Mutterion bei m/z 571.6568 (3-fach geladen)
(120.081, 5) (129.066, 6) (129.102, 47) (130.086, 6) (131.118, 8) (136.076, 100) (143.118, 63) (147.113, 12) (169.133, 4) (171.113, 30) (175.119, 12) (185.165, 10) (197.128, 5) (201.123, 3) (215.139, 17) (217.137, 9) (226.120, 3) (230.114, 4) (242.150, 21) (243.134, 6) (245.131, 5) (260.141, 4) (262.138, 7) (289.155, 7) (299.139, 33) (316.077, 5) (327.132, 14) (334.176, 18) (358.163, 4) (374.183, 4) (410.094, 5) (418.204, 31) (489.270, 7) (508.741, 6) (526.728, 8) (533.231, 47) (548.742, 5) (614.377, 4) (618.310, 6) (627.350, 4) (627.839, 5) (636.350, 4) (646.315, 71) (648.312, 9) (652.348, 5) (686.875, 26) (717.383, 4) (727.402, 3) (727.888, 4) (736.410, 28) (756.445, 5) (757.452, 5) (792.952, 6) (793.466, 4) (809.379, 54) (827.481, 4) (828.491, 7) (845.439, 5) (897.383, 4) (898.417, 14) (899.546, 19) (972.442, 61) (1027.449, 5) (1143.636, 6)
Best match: GAIVTQGLKQVEVQDK
ID confidence: 99%
Mods: none | Formula: C74H129N21O25 | Calculated mass: 1711.9468 Da | Precursor mass error: +1.0 ppm | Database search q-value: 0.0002 | Order not shown by the fragments: G1-A2, L8-K9, V13-Q14
Ion assignments:
129.066  b2
129.102  y1-H2O
130.086  y1-NH3
147.113  y1
242.150  b3
262.138  y2
489.270  y4
618.310  y5
627.350  b7
627.839  y11-NH3++
636.350  y11++
686.875  y12++
717.383  y6
727.402  y13-H2O++
736.410  y13++
792.952  y14++
845.439  y7
1143.636  y10

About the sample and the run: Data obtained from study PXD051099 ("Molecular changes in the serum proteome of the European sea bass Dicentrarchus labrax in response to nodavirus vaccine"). The sample derives from Dicentrarchus labrax. Sample conditions: material: blood serum. The proteins underwent trypsin digestion. The spectra were recorded on Orbitrap Exploris 480.